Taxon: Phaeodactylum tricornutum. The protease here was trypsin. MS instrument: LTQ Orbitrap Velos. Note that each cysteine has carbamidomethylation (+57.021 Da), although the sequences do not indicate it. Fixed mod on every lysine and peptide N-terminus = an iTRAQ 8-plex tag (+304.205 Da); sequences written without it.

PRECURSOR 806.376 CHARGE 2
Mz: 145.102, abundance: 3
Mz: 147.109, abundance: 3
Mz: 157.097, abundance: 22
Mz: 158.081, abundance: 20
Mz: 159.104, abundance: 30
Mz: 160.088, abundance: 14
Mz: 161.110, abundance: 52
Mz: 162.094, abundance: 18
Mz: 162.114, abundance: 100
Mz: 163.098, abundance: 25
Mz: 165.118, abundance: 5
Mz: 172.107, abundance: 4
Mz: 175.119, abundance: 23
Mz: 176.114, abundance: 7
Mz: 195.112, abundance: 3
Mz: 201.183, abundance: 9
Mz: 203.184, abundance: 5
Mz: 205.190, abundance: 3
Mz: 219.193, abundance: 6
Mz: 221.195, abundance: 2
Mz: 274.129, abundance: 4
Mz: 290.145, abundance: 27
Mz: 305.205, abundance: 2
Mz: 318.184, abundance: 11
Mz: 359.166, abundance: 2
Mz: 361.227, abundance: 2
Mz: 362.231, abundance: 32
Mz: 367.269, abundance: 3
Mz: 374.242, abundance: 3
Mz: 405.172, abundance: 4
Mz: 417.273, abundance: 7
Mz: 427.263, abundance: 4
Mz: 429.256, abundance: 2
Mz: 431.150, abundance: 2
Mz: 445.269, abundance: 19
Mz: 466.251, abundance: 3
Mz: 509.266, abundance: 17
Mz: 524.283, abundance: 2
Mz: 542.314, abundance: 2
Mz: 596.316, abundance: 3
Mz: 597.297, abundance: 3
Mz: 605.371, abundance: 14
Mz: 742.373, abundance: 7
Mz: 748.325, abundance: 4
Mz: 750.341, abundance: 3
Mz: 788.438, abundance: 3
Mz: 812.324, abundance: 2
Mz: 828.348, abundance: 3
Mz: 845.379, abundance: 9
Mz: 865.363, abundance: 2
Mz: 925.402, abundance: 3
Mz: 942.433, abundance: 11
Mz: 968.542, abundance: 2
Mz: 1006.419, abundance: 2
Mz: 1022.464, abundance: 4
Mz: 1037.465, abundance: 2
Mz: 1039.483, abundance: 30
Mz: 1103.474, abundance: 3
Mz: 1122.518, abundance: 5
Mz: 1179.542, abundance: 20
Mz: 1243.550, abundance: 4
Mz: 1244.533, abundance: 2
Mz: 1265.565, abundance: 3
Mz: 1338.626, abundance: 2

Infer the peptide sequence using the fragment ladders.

The precursor is at m/z 806.376, its charge is 2+, and its neutral mass is 1610.737 Da.

y fragments, read from the C-terminus, starting with one water and one proton (19.018):
y1 175.119: +156.101 = R
y2 290.145: +115.026 = D
y3 405.172: +115.027 = D
y? 812.324: +407.152 = unidentified residues
y? 1006.419: +194.095 = a gap, perhaps G + H, or P + P
y? 1103.474: +97.055 = P
Remaining mass between the last y ion and MH+: 508.27 = a gap, perhaps G + M(+15.99), after taking off the terminal +304.21

The b ladder begins at 1.007 (a proton) and is read from the N-terminus:
b1 362.231: +361.224 = G with the terminal +304.21
b2 509.266: +147.035 = M(+15.99)

Sequence with mass gaps: GM[Oxidation]P[194.095][407.152]DDR.

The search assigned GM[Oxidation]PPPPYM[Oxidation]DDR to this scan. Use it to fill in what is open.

Gap 194.095 -> PP (194.106)
Gap 407.152 -> PYM[Oxidation] (407.151)
The whole peptide comes to 1610.738 Da, against 1610.737 measured.

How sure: high, 99%
Fragment annotation:
| m/z | ion |
|---|---|
| 175.119 | y1 |
| 290.145 | y2 |
| 362.231 | b1 |
| 405.172 | y3 |
| 445.269 | b2-CH4SO |
| 509.266 | b2 |
| 748.325 | y6-CH4SO |
| 812.324 | y6 |
| 845.379 | y7-CH4SO |
| 942.433 | y8-CH4SO |
| 1006.419 | y8 |
| 1039.483 | y9-CH4SO |
| 1103.474 | y9 |